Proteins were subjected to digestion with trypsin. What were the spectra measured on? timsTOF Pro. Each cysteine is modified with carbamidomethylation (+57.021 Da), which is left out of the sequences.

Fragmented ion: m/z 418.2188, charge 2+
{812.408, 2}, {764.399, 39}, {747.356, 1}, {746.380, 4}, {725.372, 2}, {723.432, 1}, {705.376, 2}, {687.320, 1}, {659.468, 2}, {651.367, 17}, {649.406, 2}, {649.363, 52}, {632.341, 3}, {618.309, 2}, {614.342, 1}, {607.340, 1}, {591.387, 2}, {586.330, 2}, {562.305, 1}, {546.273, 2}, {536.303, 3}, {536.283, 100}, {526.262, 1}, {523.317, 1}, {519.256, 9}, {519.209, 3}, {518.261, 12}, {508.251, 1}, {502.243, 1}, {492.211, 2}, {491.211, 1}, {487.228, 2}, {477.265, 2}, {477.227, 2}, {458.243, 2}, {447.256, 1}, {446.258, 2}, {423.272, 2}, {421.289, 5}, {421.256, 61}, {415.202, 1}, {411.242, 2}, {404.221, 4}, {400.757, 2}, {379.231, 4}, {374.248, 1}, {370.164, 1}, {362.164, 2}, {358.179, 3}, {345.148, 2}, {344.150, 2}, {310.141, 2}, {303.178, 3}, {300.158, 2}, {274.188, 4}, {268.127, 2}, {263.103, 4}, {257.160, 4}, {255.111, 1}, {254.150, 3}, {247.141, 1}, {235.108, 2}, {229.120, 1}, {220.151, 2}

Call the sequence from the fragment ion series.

With a charge of 2+, the precursor at m/z 418.2188 amounts to 834.423 Da as a neutral molecule.

Stepping through the y ions from the C-terminus, beginning from water plus a proton (19.018):
y2 274.188: +255.170 = a gap that fits R + V (order open)
y3 421.256: +147.068 = F
y4 536.283: +115.027 = D
y5 649.363: +113.080 = L/I
y6 764.399: +115.036 = D
Beyond the last y ion, up to the whole peptide (MH+): 71.03 = A

Partial sequence: ADLDF<gap 255.170>. L = Leu or Ile.

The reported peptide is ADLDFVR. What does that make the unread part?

255.170 Da is VR, whose residues add up to 255.170.
Whole peptide: calculated 834.424 Da, measured 834.423.

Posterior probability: 99%
Annotated peaks:
- 536.283: y4
- 421.256: y3
- 649.363: y5
- 764.399: y6
- 519.256: y4-NH3
- 257.160: y2-NH3
- 746.380: y6-H2O
- 274.188: y2
- 263.103: internal DF
- 632.341: y5-NH3
- 235.108: internal DF-CO
- 300.158: b3
- 491.211: internal DLDF
- 229.120: internal DL
- 747.356: y6-NH3